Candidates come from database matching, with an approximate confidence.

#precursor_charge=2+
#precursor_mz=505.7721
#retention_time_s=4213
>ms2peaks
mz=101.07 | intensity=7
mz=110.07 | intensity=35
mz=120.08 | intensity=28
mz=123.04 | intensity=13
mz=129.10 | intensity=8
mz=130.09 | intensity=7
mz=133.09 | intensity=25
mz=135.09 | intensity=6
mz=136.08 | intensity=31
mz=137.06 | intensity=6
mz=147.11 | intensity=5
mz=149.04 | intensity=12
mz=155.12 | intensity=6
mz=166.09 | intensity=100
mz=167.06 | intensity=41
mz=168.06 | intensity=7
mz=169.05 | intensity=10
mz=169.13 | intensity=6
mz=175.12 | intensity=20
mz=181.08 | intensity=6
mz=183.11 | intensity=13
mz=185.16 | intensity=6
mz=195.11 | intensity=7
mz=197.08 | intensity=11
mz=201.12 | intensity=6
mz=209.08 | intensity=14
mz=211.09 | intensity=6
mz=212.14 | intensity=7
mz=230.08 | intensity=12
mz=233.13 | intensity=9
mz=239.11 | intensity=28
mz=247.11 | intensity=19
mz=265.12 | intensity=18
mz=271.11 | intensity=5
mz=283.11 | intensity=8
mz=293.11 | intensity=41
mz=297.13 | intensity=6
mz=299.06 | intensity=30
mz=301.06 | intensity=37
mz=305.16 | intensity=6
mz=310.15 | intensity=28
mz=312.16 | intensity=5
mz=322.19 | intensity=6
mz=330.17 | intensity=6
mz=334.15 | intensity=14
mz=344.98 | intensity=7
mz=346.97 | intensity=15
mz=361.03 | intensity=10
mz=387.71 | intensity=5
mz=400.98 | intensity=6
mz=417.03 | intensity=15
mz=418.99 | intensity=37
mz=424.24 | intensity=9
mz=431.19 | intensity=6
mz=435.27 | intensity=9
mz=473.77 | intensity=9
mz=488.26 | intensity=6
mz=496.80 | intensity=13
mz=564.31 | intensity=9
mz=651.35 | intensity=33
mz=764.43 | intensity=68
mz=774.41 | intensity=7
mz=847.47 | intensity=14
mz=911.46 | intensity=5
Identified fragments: [(175.12, "y1"), (322.19, "y2"), (435.27, "y3"), (564.31, "y4"), (651.35, "y5"), (764.43, "y6"), (911.46, "y7"), (247.11, "b2"), (305.16, "y2-NH3"), (847.47, "y7-CH4SO"), (183.11, "b2-CH4SO"), (473.77, "parent-CH4SO 2+"), (120.08, "Imm-F")]
Peptide: VM[+15.9949]LSELFR
P(correct): 0.99
Modifications: oxidation on M2
Calculated mass: 1009.5267 Da
Precursor error: +3.0 ppm
Share of listed intensity explained: 24%
Observed mass: 1009.530 Da
Order not fixed by the main ion series: none

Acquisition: Proteolysis: trypsin. Fragmentation by HCD; spectra measured on Q Exactive HF.